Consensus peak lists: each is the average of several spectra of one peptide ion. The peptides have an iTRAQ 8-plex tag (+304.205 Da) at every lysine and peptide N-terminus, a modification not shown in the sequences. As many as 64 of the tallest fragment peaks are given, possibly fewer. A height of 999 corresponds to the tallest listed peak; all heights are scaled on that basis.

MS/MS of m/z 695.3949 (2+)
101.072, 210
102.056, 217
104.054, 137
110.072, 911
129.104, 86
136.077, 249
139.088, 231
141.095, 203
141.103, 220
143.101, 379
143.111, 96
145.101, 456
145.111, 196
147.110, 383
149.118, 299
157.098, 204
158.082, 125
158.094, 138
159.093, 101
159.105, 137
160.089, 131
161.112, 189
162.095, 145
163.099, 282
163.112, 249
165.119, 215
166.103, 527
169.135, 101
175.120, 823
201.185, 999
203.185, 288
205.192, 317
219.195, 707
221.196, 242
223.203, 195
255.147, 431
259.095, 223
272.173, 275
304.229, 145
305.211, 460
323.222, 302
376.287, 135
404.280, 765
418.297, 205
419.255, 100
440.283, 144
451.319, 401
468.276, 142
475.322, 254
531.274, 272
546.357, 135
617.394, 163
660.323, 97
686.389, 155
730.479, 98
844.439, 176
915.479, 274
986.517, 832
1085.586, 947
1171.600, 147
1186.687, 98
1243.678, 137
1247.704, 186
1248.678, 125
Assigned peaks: 101.07 immonium Q, 102.06 immonium E, 104.05 immonium M, 158.09 y1-NH3, 175.12 y1, 255.15 y2-NH3, 272.17 y2, 305.21 whole tag, 376.29 a1, 404.28 b1, 475.32 b2, 531.27 y4, 546.36 b3, 617.39 b4, 660.32 y5, 686.39 parent-H2O^2+, 730.48 b5, 844.44 y7, 915.48 y8, 986.52 y9
Peptide: VAAALEQMPR
Reliability: 0.99
Close rivals: none in contention
Modified residues: only the fixed ones
Calculated mass: 1388.7753 Da
Explained intensity: 33%
Source protein: Dihydrolipoyllysine-residue acetyltransferase component of pyruvate dehydrogenase complex (aceF, P06959)
Protein positions: 467-476
Organism: Escherichia coli
Stretches of unproven order: Q7-M8

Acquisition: The sample was taken from Escherichia coli. Acquired with HCD fragmentation.